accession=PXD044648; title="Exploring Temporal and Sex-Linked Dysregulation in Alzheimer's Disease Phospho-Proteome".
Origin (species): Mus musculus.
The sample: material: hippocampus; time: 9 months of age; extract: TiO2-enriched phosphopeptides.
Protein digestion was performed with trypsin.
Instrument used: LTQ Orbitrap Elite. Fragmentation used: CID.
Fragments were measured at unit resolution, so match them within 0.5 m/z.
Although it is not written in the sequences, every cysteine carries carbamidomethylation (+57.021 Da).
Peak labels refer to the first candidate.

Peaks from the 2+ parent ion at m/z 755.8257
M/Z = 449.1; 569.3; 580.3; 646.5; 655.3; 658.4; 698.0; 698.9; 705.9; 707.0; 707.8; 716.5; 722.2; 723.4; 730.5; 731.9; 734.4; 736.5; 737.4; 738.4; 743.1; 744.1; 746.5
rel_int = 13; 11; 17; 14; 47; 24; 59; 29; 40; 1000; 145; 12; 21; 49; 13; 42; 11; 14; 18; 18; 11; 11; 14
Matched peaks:
707.0 → precursor-H3PO4 2+
Matches:
1. ALS[+79.9663]FDNRGEEHR - 0.60
Neutral mass: 1509.637 Da